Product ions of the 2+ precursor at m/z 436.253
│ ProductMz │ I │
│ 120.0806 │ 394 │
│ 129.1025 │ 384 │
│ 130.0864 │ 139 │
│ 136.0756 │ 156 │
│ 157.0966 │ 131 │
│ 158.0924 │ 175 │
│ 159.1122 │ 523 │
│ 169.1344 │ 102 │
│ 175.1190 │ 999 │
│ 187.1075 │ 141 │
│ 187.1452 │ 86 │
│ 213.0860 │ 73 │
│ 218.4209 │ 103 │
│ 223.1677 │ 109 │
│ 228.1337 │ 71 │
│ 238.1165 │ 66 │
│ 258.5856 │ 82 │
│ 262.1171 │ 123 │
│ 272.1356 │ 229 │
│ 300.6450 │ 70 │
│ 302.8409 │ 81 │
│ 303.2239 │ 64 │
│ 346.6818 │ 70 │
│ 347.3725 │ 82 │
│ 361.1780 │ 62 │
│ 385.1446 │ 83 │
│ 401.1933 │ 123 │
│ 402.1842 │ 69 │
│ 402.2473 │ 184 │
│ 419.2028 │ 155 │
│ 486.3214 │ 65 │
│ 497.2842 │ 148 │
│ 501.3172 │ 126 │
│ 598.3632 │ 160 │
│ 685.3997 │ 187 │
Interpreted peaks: 158.0924 y1-17, 159.1122 a2, 175.1190 y1, 187.1075 b2, 228.1337 int VQ, 402.2473 y3, 501.3172 y4, 598.3632 y5, 685.3997 y6
Best match: SVSPVVQR
Conf.: 0.99
PTMs: none; Calculated monoisotopic mass: 870.4923 Da; Intensity explained: 44%; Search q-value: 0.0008; Precursor neutral mass: 870.491 Da; Peptide ends: one end was not made by the enzyme; Order not fixed by the main ion series: S1-V2, V6-Q7

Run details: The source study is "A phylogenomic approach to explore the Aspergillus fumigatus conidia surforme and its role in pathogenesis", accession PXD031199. Experimental condition: material: conidial surface peptides (trypsin shaving); medium: potato dextrose agar. Proteins were subjected to digestion with trypsin. Instrument for these spectra: Q Exactive HF.